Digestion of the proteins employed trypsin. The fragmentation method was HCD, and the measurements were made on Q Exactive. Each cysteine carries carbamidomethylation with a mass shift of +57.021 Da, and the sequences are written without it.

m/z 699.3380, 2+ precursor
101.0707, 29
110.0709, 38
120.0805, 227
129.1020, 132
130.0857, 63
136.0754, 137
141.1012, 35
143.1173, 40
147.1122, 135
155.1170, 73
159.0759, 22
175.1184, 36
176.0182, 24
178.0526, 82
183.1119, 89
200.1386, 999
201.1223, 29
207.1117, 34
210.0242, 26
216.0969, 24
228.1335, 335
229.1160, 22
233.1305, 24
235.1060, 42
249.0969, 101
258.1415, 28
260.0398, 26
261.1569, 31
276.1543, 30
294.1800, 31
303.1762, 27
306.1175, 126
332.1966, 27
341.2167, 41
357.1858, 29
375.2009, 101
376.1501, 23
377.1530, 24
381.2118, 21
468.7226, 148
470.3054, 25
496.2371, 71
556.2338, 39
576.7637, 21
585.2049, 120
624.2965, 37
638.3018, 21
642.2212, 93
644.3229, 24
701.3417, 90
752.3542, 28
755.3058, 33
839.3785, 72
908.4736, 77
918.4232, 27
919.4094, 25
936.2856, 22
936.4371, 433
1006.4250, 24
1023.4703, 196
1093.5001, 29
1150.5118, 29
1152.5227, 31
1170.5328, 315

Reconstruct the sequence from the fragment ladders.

Precursor: m/z 699.3380; charge: 2+; neutral mass: 1396.661 Da.

y-ion series, C-terminus onward, starting at 19.018 (water plus a proton):
y1 147.1122: +128.0944 = K
y2 294.1800: +147.0678 = F
y3 381.2118: +87.0318 = S
y4 496.2371: +115.0253 = D
y5 624.2965: +128.0594 = Q
y6 752.3542: +128.0577 = Q
y7 839.3785: +87.0243 = S
y8 936.4371: +97.0586 = P
y9 1023.4703: +87.0332 = S
y10 1170.5328: +147.0625 = F
From the final y ion to the whole peptide (MH+): 227.14 = a gap, perhaps A + R, or L/I + N, or Q + V

b fragments, read from the N-terminus, starting with one proton (1.007):
b2 228.1335: +227.1262 = a gap, perhaps A + R, or L/I + N, or Q + V
b3 375.2009: +147.0674 = F

That gives [227.1262 Da]FSPSQQDSFK; these steps do not settle the rest.

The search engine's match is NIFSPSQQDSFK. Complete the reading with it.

NI weighs 227.127, for the gap of 227.1262.
The peptide's calculated mass is 1396.662 Da.

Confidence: 99%
Assignments:
Imm-Q	101.0707
Imm-F	120.0805
y1-H2O	129.1020
y1-NH3	130.0857
y1	147.1122
a2	200.1386
internal-FS-CO	207.1117
internal-SQ	216.0969
b2	228.1335
internal-FS	235.1060
internal-IF	261.1569
y2	294.1800
b3	375.2009
y3	381.2118
y8++	468.7226
y4	496.2371
internal-PSQQD	556.2338
y10-H2O++	576.7637
y5	624.2965
y6	752.3542
y7	839.3785
y8-H2O	918.4232
y8-NH3	919.4094
y8	936.4371
y9	1023.4703
y10-H2O	1152.5227
y10	1170.5328